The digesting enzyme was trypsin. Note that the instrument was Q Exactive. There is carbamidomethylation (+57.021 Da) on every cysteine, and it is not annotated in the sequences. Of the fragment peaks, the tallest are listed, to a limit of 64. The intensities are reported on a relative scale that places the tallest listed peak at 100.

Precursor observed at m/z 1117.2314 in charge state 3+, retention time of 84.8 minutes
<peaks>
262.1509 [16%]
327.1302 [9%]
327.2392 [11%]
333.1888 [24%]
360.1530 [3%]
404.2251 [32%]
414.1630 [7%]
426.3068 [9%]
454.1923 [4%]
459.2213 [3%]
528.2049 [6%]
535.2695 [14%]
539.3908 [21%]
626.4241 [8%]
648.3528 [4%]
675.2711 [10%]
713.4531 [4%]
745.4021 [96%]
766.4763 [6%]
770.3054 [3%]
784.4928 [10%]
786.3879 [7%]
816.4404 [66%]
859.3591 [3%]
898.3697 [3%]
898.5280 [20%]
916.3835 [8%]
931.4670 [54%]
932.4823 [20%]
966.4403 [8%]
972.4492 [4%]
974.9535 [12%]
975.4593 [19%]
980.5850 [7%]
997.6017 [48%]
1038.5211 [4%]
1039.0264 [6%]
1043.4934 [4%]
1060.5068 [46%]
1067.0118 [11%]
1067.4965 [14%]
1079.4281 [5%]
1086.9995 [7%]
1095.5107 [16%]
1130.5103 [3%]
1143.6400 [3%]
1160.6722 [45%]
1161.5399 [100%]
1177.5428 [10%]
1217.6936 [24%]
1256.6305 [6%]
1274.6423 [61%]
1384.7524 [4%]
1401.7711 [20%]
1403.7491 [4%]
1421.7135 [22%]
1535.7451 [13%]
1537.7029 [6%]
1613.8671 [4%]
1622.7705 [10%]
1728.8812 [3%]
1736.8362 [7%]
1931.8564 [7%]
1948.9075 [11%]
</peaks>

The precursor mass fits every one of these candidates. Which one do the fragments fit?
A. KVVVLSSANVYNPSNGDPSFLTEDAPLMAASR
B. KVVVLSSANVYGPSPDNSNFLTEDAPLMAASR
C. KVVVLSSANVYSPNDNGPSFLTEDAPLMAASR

B; KVVVLSSANVYGPSPDNSNFLTEDAPLMAASR. Matched b and y ions stand at 23 for A, 32 for B and 23 for C.

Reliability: near certain
Assigned peaks: 1161.5399 = y11 | 745.4021 = y7 | 816.4404 = y8 | 1274.6423 = y12 | 931.4670 = y9 | 997.6017 = b10 | 1060.5068 = y10 | 1160.6722 = b11 | 404.2251 = y4 | 1217.6936 = b12 | 333.1888 = y3 | 1421.7135 = y13 | 539.3908 = b5 | 1401.7711 = b14 | 898.5280 = b9 | 975.4593 = y18^2+i | 262.1509 = y2 | 1095.5107 = y21^2 | 535.2695 = y5 | 1535.7451 = y14 | 974.9535 = y18^2 | 1067.0118 = y20^2 | 327.2392 = b3 | 1948.9075 = y18 | 675.2711 = int(PDNSNF) | 1622.7705 = y15 | 784.4928 = b8 | 327.1302 = int(PDN) | 426.3068 = b4 | 626.4241 = b6 | 966.4403 = y18-NH3^2 | 1086.9995 = y21-NH3^2 | 1736.8362 = y16 | 414.1630 = int(SPDN) | 980.5850 = b10-NH3 | 1931.8564 = y18-NH3 | 766.4763 = b8-H2O | 1039.0264 = b20^2+i | 1256.6305 = y12-H2O | 528.2049 = int(PDNSN) | 1043.4934 = y10-NH3 | 1384.7524 = b14-NH3 | 1613.8671 = b16 | 1038.5211 = b20^2 | 648.3528 = y6 | 713.4531 = b7 | 360.1530 = int(SSAN) | 1143.6400 = b11-NH3